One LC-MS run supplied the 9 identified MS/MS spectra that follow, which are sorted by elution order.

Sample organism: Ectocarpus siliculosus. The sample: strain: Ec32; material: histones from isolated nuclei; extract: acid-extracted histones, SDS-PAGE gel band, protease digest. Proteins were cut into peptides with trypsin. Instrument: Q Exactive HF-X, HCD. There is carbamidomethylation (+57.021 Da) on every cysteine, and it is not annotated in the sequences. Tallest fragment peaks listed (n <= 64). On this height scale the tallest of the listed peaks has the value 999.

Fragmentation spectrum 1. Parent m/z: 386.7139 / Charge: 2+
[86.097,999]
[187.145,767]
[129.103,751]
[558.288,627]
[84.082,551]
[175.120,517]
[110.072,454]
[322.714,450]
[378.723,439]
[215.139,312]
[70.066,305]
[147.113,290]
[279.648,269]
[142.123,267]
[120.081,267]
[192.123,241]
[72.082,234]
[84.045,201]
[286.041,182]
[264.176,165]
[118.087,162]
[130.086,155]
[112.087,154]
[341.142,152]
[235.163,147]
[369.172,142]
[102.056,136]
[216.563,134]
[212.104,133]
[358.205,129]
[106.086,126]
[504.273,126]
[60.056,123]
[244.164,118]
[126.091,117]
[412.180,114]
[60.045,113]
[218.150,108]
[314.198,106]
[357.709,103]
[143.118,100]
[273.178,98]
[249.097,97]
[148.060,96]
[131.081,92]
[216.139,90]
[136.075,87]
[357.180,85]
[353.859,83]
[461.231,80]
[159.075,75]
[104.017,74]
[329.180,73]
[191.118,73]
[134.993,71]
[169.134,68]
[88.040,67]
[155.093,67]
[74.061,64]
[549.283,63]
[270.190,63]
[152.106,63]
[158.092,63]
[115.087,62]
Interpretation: ITPNEAK
Probability correct: 90%
Modifications: none
Calculated monoisotopic mass: 771.4127 Da
Error: +0.7 ppm
Cleavages seen: 4 of 6
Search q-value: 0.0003
What each peak is: 70.066 (imm. P); 74.061 (imm. T); 84.045 (imm. E-H2O); 84.082 (imm. K-NH3); 86.097 (imm. L/I); 102.056 (imm. E); 129.103 (y1-H2O); 130.086 (y1-NH3); 147.113 (y1); 187.145 (a2); 215.139 (b2); 218.150 (y2); 279.648 (y5²⁺); 329.180 (y3-H2O); 412.180 (internal PNEA); 461.231 (y4); 558.288 (y5)

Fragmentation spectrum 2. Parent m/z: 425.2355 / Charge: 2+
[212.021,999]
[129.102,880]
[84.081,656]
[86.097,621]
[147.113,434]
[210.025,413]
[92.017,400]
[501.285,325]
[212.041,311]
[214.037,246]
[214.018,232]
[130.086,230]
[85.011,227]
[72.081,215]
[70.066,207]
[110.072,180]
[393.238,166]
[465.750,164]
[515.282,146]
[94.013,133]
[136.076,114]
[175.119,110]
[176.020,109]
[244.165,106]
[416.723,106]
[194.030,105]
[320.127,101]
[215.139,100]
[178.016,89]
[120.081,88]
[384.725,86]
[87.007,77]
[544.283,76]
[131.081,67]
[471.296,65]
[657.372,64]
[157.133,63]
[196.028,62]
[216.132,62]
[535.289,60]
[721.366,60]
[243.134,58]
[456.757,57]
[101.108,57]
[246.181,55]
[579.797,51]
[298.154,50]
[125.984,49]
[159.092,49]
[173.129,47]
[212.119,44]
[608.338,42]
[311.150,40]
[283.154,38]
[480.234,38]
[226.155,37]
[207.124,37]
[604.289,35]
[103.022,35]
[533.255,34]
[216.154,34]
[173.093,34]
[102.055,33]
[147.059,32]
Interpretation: KWM(+15.99)AAVK
Probability correct: 90%
Modifications: oxidation on M3
Calculated monoisotopic mass: 848.4578 Da
Error: -1.6 ppm
Cleavages seen: 5 of 6
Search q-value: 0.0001
What each peak is: 72.081 (imm. V); 84.081 (imm. K-NH3); 101.108 (a1); 129.102 (y1-H2O); 130.086 (y1-NH3); 147.113 (y1); 159.092 (imm. W); 246.181 (y2); 298.154 (b2-NH3); 393.238 (parent-CH4SO²⁺); 416.723 (parent-NH3²⁺); 533.255 (b4); 535.289 (y5); 604.289 (b5); 657.372 (y6-CH4SO); 721.366 (y6)

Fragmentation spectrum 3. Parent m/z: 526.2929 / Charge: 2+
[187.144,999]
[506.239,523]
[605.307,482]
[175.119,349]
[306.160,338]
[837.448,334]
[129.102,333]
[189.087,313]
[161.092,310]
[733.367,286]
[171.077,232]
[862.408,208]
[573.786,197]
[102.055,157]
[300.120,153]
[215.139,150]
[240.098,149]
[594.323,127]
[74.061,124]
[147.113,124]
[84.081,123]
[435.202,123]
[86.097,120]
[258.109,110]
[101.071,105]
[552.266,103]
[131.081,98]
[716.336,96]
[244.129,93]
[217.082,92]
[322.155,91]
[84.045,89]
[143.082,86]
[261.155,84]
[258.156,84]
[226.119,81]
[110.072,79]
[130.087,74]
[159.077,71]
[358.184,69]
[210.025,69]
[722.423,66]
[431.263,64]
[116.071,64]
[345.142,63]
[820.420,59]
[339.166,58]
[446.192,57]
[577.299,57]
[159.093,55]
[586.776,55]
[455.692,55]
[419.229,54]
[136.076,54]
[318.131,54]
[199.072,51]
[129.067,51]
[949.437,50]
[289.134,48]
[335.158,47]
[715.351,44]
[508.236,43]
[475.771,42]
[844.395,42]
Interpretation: TIDKYGLNK
Probability correct: 99%
Modifications: none
Calculated monoisotopic mass: 1050.5710 Da
Error: +0.3 ppm
Cleavages seen: 7 of 8
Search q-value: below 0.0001
What each peak is: 74.061 (a1); 84.081 (imm. K-NH3); 86.097 (imm. L/I); 129.102 (y1-H2O); 130.087 (y1-NH3); 136.076 (imm. Y); 147.113 (y1); 187.144 (a2); 215.139 (b2); 244.129 (y2-NH3); 261.155 (y2); 419.229 (y7²⁺); 431.263 (y4); 475.771 (y8²⁺); 577.299 (y5-NH3); 594.323 (y5); 722.423 (y6); 820.420 (y7-NH3); 837.448 (y7)

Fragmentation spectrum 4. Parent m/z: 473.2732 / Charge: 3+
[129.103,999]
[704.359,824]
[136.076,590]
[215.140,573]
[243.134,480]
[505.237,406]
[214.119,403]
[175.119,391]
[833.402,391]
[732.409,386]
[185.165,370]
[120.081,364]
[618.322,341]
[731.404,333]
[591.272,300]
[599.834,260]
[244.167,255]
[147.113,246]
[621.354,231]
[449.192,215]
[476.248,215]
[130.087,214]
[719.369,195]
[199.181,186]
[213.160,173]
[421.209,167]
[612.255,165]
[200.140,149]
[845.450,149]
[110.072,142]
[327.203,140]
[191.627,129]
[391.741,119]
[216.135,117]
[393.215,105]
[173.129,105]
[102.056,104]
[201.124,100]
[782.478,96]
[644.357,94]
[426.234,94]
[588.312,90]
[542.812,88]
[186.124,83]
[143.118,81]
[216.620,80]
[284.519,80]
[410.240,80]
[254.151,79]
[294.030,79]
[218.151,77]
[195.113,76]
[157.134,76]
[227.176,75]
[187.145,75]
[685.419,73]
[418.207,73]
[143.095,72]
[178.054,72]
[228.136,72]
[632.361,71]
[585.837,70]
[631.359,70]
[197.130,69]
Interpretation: SKPPPEPTVQIPK
Probability correct: 90%
Modifications: none
Calculated monoisotopic mass: 1416.7977 Da
Error: +0.1 ppm
Cleavages seen: 7 of 12
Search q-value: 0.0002
What each peak is: 102.056 (imm. E); 129.103 (y1-H2O); 130.087 (y1-NH3); 147.113 (y1); 216.135 (b2); 244.167 (y2); 254.151 (b5²⁺); 391.741 (y7²⁺); 393.215 (b4-NH3); 410.240 (b4); 618.322 (b6-H2O); 685.419 (y6); 782.478 (y7)

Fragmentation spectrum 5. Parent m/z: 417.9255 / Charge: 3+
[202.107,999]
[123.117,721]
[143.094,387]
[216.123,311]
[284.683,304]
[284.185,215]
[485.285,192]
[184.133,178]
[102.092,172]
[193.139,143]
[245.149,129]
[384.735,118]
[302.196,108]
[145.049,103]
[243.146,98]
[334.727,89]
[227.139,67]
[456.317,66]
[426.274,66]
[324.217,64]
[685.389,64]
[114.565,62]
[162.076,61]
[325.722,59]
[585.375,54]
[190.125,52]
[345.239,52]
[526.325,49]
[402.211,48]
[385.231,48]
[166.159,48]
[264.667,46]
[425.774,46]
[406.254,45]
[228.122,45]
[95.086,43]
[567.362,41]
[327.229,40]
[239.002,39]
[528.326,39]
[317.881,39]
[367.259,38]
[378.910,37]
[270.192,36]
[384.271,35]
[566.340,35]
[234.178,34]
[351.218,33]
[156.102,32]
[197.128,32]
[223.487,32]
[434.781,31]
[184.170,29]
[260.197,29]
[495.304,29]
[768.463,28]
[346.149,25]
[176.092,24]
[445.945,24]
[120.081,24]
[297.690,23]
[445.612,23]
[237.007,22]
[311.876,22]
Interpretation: RLPQAMVPVLK
Probability correct: 90%
Modifications: none
Calculated monoisotopic mass: 1250.7533 Da
Error: +1.1 ppm
Cleavages seen: 5 of 10
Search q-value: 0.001
What each peak is: 260.197 (y2); 270.192 (b2); 456.317 (y4); 495.304 (b4); 566.340 (b5)

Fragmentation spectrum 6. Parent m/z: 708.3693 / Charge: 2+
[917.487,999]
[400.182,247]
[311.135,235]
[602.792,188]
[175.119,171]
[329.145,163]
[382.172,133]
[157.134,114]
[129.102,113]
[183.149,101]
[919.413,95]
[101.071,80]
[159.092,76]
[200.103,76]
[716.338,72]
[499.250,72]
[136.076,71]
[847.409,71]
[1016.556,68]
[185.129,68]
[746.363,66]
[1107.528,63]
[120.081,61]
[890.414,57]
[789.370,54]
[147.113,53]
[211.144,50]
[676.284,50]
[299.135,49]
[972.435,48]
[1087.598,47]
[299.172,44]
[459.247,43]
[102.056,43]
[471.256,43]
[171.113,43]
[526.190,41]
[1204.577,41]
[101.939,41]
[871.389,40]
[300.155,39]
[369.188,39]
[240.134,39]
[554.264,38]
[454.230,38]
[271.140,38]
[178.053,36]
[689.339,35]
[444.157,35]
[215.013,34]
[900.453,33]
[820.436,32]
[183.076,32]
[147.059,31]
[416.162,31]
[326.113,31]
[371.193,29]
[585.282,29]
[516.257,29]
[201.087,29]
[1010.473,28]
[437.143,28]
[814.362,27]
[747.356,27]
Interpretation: EAQAVPGGVMTLSR
Probability correct: 90%
Modifications: none
Calculated monoisotopic mass: 1414.7238 Da
Error: +0.1 ppm
Cleavages seen: 6 of 13
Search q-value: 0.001
What each peak is: 101.071 (imm. Q); 102.056 (a1); 171.113 (internal AV); 175.119 (y1); 183.076 (b2-H2O); 200.103 (internal AQ); 201.087 (b2); 271.140 (internal AQA); 299.172 (internal QAV); 311.135 (b3-H2O); 329.145 (b3); 382.172 (b4-H2O); 400.182 (b4); 459.247 (y9²⁺); 471.256 (a5); 499.250 (b5); 820.436 (y8); 900.453 (y9-NH3); 917.487 (y9); 1016.556 (y10); 1087.598 (y11)

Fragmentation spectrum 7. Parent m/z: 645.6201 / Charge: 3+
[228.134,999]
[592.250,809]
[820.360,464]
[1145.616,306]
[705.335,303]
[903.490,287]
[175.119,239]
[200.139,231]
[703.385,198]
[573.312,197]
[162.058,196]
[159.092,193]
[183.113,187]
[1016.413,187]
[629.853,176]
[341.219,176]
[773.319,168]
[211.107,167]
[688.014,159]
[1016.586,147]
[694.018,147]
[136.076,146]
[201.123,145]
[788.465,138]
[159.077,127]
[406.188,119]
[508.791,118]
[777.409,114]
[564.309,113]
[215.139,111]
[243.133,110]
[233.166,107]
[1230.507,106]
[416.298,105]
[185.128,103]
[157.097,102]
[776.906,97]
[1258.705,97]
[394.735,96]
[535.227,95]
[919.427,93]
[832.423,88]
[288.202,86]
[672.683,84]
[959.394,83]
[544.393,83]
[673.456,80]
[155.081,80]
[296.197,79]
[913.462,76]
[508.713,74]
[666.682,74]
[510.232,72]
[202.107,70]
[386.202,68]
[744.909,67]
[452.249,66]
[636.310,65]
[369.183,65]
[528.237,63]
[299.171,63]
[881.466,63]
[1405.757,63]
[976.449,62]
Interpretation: SASNHFEWGVDLGECAR
Probability correct: 99%
Modifications: only the fixed ones
Calculated monoisotopic mass: 1933.8377 Da
Error: +0.4 ppm
Cleavages seen: 10 of 16
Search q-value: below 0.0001
What each peak is: 159.077 (b2); 159.092 (imm. W); 175.119 (y1); 406.188 (y3); 508.713 (b9²⁺); 535.227 (y4); 592.250 (y5); 705.335 (y6); 773.319 (b7); 820.360 (y7); 919.427 (y8); 959.394 (b8); 976.449 (y9); 1016.413 (b9); 1230.507 (b11)
Likely co-fragmented peptide: LNIASPGTGSQM(+15.99)FIEIDDEKKLR (4+, m/z 645.34): 228.134 (b2); 288.202 (y2); 341.219 (b3); 416.298 (y3); 544.393 (y4); 788.465 (y6); 903.490 (y7); 1145.616 (y9); 1258.705 (y10); 1405.757 (y11)

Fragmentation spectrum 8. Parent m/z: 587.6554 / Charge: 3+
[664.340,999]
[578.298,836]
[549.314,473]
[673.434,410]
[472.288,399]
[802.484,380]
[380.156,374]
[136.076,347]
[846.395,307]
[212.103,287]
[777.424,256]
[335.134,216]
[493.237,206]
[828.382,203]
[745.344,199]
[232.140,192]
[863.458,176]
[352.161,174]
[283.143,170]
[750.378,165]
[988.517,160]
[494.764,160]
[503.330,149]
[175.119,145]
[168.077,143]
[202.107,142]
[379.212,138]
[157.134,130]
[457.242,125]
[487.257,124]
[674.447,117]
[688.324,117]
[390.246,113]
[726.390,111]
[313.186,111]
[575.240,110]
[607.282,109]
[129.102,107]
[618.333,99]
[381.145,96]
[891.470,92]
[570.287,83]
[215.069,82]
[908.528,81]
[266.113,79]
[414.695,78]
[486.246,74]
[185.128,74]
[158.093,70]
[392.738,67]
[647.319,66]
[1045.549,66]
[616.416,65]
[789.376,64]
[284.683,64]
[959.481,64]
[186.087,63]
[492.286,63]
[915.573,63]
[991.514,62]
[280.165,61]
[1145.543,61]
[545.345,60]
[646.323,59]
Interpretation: REDSSLGTIEGLLSRK
Probability correct: 99%
Modifications: none
Calculated monoisotopic mass: 1759.9428 Da
Error: +0.9 ppm
Cleavages seen: 9 of 15
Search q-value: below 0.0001
What each peak is: 129.102 (y1-H2O); 390.246 (y3); 392.738 (y7-H2O²⁺); 414.695 (b8-H2O²⁺); 503.330 (y4); 575.240 (b5); 616.416 (y5); 673.434 (y6); 688.324 (b6); 745.344 (b7); 802.484 (y7); 828.382 (b8-H2O); 846.395 (b8); 915.573 (y8); 959.481 (b9); 1145.543 (b11)

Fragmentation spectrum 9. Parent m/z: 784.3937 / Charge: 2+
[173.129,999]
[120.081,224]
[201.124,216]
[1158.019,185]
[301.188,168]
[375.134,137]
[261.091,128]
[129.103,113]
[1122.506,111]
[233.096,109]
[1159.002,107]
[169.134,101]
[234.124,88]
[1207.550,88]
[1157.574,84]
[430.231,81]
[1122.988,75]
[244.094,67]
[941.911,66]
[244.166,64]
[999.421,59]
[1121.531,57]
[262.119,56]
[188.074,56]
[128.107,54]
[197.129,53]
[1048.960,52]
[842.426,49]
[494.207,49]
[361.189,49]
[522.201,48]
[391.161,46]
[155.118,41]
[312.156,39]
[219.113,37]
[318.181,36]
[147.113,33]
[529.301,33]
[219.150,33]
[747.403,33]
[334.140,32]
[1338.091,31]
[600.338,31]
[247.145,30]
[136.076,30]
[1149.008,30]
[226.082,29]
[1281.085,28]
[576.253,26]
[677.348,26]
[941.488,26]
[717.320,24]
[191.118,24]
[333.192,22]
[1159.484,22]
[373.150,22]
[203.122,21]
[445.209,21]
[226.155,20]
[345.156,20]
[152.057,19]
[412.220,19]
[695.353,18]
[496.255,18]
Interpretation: VDPVSEVFAQYWK
Probability correct: 90%
Modifications: none
Calculated monoisotopic mass: 1566.7718 Da
Error: +0.6 ppm
Cleavages seen: 9 of 12
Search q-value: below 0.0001
What each peak is: 120.081 (imm. F); 129.103 (y1-H2O); 136.076 (imm. Y); 147.113 (y1); 312.156 (b3); 333.192 (y2); 496.255 (y3); 677.348 (y11²⁺); 695.353 (y5); 842.426 (y6); 941.488 (y7); 1157.574 (y9)